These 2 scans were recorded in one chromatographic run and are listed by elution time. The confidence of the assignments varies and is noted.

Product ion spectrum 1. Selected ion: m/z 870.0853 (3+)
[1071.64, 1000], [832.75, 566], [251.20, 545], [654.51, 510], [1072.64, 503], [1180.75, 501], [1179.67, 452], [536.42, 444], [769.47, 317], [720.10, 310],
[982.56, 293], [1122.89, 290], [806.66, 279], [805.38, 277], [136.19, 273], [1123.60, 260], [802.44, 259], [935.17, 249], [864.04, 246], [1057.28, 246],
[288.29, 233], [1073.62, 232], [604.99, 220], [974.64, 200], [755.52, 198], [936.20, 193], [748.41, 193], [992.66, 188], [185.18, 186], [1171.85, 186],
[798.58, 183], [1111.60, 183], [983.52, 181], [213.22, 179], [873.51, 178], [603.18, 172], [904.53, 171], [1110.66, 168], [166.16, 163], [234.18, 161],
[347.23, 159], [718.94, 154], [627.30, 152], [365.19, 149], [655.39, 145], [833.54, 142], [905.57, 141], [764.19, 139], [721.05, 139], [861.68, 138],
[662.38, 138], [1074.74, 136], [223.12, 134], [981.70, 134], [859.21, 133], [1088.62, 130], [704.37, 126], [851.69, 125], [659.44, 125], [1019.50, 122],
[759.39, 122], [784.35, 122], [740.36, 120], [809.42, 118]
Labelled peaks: 288.29 is y2+ +IR | 873.51 is y7+ | 974.64 is y8+ +T | 1071.64 is y9+ +P | 536.42 is y9++ | 935.17 is y16++ | 992.66 is y17++ +D | 1057.28 is y18++ +E | 1122.89 is y19++ +M | 1179.67 is y20++ +N | 832.75 is y21+++ +H | 251.20 is b2+ +LH | 365.19 is b3+ +N | 740.36 is b6+ +MED | 604.99 is b10++ | 654.51 is b11++ +V | 720.10 is b12++ +M | 769.47 is b13++ +V | 347.23 is b3-H2O+ | 982.56 is b8-H2O+ | 223.12 is a2+ | 1072.64 is y9+ isotope
Sequence: LHNMEDLFGEVMVPTEEVVEIR plus a sodium ion in place of a proton (+21.982 Da), site not determined
Probability correct: 90%
Competing matches: nothing close

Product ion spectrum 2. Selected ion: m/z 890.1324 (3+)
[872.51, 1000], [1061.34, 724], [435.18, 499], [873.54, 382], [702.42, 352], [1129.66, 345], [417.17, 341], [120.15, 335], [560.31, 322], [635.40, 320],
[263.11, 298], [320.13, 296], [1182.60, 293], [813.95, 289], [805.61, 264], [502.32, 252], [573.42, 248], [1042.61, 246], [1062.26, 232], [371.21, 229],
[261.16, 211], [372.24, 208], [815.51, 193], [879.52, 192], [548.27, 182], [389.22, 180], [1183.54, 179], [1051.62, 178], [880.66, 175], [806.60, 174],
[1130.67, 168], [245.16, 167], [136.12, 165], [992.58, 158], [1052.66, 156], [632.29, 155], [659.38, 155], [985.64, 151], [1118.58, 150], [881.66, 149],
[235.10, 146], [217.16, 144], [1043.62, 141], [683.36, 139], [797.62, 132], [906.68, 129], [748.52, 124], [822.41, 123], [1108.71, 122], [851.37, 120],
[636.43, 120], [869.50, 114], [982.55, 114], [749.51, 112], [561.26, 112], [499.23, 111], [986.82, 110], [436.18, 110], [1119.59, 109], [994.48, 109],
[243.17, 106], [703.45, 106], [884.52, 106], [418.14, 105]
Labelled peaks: 261.16 is y2+ +NK | 389.22 is y3+ +Q | 502.32 is y4+ +L | 573.42 is y5+ +A | 702.42 is y6+ +E | 815.51 is y7+ +I | 872.51 is y8+ +G | 985.64 is y9+ +I | 1042.61 is y10+ +G | 1129.66 is y11+ +S | 906.68 is y17++ | 1061.34 is y20++ +PLV | 263.11 is b2+ +[Formyl]-SF | 320.13 is b3+ +G | 435.18 is b4+ +D | 548.27 is b5+ +I | 994.48 is b9+ | 1051.62 is b10+ +G | 1182.60 is b11+ +M | 813.95 is b15++ | 243.17 is y2-H2O+ | 371.21 is y3-H2O+ | 245.16 is b2-H2O+ | 417.17 is b4-H2O+ | 235.10 is a2+ | 120.15 is Imm-F | 418.14 is b4-H2O+ isotope | 436.18 is b4+ isotope | 703.45 is y6+ isotope | 873.54 is y8+ isotope | 986.82 is y9+ isotope | 1043.62 is y10+ isotope | 1130.67 is y11+ isotope | 1183.54 is b11+ isotope
Sequence: [Formyl]-SFGDIPLVHGMPFISGIGIEALQNK
Probability correct: 65%
Competing matches: S[Formyl]FGDIPLVHGMPFISGIGIEALQNK (prob. 20%)

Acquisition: Digested with trypsin. The instrument was Orbitrap Fusion, and the fragmentation method was HCD. Fragment m/z values are accurate only to about 0.5.